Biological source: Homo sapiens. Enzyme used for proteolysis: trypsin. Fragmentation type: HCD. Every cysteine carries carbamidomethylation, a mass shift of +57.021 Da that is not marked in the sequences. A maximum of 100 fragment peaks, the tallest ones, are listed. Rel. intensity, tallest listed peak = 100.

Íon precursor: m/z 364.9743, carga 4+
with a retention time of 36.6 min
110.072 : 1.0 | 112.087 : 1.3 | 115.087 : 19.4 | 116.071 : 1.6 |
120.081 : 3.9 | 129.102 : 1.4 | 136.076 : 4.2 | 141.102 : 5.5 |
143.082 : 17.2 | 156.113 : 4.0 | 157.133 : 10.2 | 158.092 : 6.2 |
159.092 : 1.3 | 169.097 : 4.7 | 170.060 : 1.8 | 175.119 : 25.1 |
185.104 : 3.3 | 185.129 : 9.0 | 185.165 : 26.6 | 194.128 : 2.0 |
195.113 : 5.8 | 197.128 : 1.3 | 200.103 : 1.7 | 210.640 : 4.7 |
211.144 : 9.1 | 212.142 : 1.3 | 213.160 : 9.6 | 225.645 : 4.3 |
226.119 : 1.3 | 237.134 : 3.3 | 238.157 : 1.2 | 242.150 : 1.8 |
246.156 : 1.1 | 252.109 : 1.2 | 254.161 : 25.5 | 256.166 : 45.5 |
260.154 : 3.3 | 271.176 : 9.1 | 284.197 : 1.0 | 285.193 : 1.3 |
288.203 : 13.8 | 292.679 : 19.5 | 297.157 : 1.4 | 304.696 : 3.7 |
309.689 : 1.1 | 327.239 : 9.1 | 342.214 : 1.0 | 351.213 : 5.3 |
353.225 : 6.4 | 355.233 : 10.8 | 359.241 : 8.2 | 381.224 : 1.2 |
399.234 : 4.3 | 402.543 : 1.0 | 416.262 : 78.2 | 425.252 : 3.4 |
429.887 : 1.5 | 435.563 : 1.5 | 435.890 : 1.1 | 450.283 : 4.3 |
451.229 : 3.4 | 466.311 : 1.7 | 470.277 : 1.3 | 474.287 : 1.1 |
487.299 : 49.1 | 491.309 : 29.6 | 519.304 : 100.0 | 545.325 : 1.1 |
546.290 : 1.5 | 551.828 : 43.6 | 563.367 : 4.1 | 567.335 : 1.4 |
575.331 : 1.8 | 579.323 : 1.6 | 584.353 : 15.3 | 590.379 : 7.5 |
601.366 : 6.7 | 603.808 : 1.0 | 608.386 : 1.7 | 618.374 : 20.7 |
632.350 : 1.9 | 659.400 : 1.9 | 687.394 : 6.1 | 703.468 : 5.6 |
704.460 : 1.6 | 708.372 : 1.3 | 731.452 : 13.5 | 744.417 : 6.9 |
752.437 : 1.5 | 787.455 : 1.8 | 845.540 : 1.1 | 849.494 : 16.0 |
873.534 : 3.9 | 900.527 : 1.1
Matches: {"AALVPRPPAPAGALR": 0.99}
PTMs: none; Formula: C66H113N21O16; Matched intensity: 79%; Bond coverage: 11 of 14; Protein's organism: Homo sapiens; Observed mass: 1455.868 Da; Order not fixed by the main ion series: P5-R6, P8-A9
Assigned peaks: 519.304 int. PRPPA; 416.262 y_4+; 487.299 y_5+; 256.166 b_3+; 551.828 y_11++; 185.165 int. LV-CO; 254.161 int. PR; 175.119 y_1+; 292.679 y_6++; 115.087 a_2+; 143.082 b_2+; 849.494 y_9+; 584.353 y_6+; 288.203 y_2+; 355.233 b_4+; 157.133 int. AL-CO; 213.160 int. LV; 271.176 y_2-NH3+; 327.239 a_4+; 185.129 int. AL; 359.241 y_3+; 590.379 b_6-H2O+; 601.366 y_12++; 353.225 b_7++; 158.092 y_1-NH3+; 195.113 int. PP; 141.102 int. PA-CO; 351.213 int. PRP; 169.097 int. PA; 450.283 int. VPRP; 399.234 y_4-NH3+; 873.534 b_9+; 304.696 b_6++; 425.252 y_9++; 242.150 int. GAL; 466.311 int. LVPR; 608.386 b_6+; 200.103 int. AGA; 752.437 y_8+; 297.157 int. APAG; 112.087 imm(R-NH3); 197.128 int. VP; 226.119 int. PAG; 470.277 y_5-NH3+; 238.157 b_3-H2O+; 845.540 a_9+; 342.214 y_3-NH3+; 284.197 int. ALV